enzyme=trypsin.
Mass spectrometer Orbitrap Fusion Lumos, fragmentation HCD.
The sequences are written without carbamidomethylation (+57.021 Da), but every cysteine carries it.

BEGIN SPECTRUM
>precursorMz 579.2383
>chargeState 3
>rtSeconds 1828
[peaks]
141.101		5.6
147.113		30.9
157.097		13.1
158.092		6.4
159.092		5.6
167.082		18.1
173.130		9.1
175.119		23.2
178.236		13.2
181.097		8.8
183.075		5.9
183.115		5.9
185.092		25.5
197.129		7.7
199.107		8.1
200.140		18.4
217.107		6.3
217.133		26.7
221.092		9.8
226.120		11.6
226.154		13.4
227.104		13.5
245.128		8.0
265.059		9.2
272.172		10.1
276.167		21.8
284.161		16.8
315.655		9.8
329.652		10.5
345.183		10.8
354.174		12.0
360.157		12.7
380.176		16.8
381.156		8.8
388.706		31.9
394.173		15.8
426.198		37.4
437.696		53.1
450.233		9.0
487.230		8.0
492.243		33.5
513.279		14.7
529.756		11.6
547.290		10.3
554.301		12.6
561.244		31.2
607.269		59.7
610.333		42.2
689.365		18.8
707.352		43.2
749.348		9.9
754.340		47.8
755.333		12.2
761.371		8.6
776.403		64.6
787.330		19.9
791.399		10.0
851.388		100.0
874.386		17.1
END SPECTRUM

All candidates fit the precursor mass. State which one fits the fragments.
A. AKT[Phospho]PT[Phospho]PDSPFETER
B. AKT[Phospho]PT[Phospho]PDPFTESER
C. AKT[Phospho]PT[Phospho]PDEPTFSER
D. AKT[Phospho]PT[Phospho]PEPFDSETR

Selected: D, AKT[Phospho]PT[Phospho]PEPFDSETR. Matched b and y fragment ions: 3 for A, 3 for B, 3 for C and 9 for D.

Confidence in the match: high
Peak identities: y1+ 175.119 | y2+ 276.167 | y4+ 492.243 | y5+ 607.269 | y6+ 754.340 | y7+ 851.388 | y7++ 426.198 | b2+ 200.140 | b3+ 381.156 | y1-NH3+ 158.092 | b2-NH3+ 183.115 | b5-H3PO4+ 561.244 | b6-H3PO4++ 329.652 | b7-H3PO4+ 787.330 | b7-H3PO4++ 394.173 | internal PFD 360.157